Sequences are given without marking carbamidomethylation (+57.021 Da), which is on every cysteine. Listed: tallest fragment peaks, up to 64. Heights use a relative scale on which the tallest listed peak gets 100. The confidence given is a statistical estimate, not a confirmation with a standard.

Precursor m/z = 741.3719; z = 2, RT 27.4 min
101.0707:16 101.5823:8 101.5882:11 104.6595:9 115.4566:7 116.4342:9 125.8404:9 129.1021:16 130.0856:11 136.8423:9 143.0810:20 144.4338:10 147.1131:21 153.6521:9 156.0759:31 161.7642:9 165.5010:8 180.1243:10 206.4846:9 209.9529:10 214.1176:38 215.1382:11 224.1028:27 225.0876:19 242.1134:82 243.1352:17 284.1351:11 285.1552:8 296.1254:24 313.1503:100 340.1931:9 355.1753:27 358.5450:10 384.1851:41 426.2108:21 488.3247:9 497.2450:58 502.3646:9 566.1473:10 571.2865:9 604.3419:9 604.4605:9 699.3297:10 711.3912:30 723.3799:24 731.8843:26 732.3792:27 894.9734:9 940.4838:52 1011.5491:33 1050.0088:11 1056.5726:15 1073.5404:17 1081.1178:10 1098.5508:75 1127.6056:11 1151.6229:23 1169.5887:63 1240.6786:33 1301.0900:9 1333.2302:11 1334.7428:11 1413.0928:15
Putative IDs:
1. (+42.01)-QAAASATQTIAAAQH, 99%
Share of listed intensity explained: 55% | Bond coverage: 9 of 14 | Taxon: Homo sapiens | Stretches of unproven order: Q1-A2, S5-A6, T7-I10
Matched peaks: Imm-Q (101.07); a1 (143.08); y1 (156.08); a2 (214.12); int(TI) (215.14); b2-H2O (224.10); b2-NH3 (225.09); b2 (242.11); y2 (284.14); a3 (285.16); b3-NH3 (296.13); b3 (313.15); y3 (355.18); b4 (384.19); y4 (426.21); y5 (497.25); y9 (940.48); y11 (1098.55); y12 (1169.59)

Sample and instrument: In terms of species, the sample is from Homo sapiens. Fragmentation technique: HCD.